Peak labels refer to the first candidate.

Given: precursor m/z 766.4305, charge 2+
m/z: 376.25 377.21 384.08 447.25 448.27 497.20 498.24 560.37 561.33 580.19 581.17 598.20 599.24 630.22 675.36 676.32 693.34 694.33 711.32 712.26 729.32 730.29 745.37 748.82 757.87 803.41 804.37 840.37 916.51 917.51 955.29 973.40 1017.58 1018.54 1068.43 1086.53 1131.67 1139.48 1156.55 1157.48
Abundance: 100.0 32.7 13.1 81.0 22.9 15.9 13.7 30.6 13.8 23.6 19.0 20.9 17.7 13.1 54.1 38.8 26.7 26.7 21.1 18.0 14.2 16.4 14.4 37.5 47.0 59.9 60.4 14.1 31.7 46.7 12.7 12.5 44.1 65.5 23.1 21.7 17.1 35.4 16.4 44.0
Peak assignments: 376.25 (y1), 447.25 (y2), 560.37 (y3), 675.36 (y4), 803.41 (y5), 916.51 (y6), 1017.58 (y7), 729.32 (b7), 1156.55 (b11), 384.08 (b4-H2O), 497.20 (b5-H2O), 598.20 (b6-H2O), 711.32 (b7-H2O), 840.37 (b8-NH3), 955.29 (b9-NH3), 1068.43 (b10-NH3), 1139.48 (b11-NH3), 757.87 (precursor-H2O++), 377.21 (y1 13C), 448.27 (y2 13C), 561.33 (y3 13C)
Sequence: EGSQLTLQDLAK[TMT6plex]
Estimated confidence: firm, 99%
Molecular formula: C63[13C]4H115N16[15N]O23
Mass error: +0.5 ppm
Intensity explained: 57%
Protein's organism: Homo sapiens
Precursor neutral mass: 1530.846 Da

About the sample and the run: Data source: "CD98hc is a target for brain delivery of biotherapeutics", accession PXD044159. The sample originates from Homo sapiens. Digestion: trypsin. Fragmentation was carried out by CID, with Orbitrap Fusion as the instrument. MS2 resolution: low (0.5 m/z tolerance).